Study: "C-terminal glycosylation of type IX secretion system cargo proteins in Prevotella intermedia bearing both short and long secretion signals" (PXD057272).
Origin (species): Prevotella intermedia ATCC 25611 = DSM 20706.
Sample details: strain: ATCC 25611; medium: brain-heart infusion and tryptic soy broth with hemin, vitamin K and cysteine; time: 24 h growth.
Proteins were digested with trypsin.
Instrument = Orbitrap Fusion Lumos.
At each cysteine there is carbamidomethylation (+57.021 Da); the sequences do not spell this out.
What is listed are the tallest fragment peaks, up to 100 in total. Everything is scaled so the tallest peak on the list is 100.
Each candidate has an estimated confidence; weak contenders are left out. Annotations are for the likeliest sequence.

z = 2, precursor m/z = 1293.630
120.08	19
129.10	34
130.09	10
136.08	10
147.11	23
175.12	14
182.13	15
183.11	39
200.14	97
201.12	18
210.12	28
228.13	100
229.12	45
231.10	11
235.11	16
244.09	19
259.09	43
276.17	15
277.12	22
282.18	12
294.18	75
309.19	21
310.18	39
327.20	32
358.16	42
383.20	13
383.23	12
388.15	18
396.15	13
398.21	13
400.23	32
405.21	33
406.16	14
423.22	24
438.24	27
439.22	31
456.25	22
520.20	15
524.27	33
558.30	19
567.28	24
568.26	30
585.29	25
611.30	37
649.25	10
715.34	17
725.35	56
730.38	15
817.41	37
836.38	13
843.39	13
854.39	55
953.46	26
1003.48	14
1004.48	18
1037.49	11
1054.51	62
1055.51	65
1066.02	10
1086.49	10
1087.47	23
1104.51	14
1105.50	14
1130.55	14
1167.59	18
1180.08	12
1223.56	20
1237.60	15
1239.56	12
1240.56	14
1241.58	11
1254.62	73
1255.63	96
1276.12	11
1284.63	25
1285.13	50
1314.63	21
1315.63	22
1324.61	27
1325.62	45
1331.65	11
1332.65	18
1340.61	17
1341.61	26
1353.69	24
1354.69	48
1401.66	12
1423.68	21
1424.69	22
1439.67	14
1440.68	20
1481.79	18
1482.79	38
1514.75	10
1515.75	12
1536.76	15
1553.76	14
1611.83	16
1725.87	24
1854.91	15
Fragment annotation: {"y1 +K": 147.11, "y2 +F": 294.18, "y3 +E": 423.22, "y4 +T": 524.27, "y5 +S": 611.30, "y6 +N": 725.35, "y7 +E": 854.39, "y8 +V": 953.46, "y9 +T": 1054.51, "y10 +I": 1167.59, "y11 +S": 1254.62, "y12 +V": 1353.69, "y13 +K": 1481.79, "y15 +N[+0.9840]E": 1725.87, "y16 +E": 1854.91, "b2 +QV": 228.13, "b3 +V": 327.20, "b4 +E": 456.25, "b5 +E": 585.29, "y1-18": 129.10, "y1-17": 130.09, "y2-18": 276.17, "y3-18": 405.21, "y7-18": 836.38, "y11-17": 1237.60, "b2-18": 210.12, "b3-18": 309.19, "b3-17": 310.18, "b4-18": 438.24, "b4-17": 439.22, "b5-18": 567.28, "b5-17": 568.26, "b6-17": 715.34, "b7-18": 843.39, "b11-18": 1314.63, "b12-18": 1401.66, "a2": 200.14, "p-18(2+)": 1284.63, "int SI-18": 183.11, "int SI": 201.12, "int VE": 229.12, "int TE": 231.10, "int EN": 244.09, "int EE": 259.09, "int EF": 277.12, "int VEE": 358.16, "int EEF-18": 388.15, "int EEF": 406.16, "imm(F)": 120.08, "y9 iso1": 1055.51, "y11 iso1": 1255.63, "p-18(2+) iso1": 1285.13, "b11-18 iso1": 1315.63}
Proposed peptide: QVVEEFEN[+0.9840]EKVSITVENSTEFK
Confidence in the match: 0.80
Neutral mass: 2585.245 Da